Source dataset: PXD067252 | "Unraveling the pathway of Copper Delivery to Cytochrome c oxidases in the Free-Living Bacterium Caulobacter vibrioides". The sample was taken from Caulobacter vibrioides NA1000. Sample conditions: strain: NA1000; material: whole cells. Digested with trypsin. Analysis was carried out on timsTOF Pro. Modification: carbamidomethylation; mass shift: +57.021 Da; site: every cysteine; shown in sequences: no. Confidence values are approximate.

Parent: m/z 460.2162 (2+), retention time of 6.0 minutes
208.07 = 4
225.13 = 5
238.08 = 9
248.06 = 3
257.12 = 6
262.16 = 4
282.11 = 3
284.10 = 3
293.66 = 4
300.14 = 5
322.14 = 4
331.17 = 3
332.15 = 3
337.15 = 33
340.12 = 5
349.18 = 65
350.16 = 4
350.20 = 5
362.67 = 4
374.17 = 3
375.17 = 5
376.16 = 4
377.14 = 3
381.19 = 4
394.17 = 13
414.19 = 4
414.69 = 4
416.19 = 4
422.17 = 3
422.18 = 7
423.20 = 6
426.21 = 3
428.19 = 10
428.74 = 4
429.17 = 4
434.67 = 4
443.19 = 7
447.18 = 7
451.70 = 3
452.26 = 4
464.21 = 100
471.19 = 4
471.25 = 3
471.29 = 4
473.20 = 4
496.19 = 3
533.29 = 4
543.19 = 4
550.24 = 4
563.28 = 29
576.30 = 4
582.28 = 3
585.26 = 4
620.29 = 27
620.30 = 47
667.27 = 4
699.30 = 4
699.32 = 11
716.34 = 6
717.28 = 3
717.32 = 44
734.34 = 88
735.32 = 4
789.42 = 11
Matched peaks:
  349.18 y3 +SSR
  464.21 y4 +D
  563.28 y5 +V
  620.30 y6 +G
  734.34 y7 +N
  331.17 y3-H2O
  332.15 y3-NH3
  447.18 y4-NH3
  716.34 y7-H2O
  717.32 y7-NH3
  340.12 b4-NH3
  451.70 precursor-NH3 2+
Call: GQNGVDSSR
P(correct): 0.99
Not ruled out: nothing close
Modifications: none
Calculated monoisotopic mass: 918.4155 Da
Precursor error: +2.5 ppm
Cleavages seen: 5 of 8
Order not fixed by the main ion series: G1-Q2, S7-R9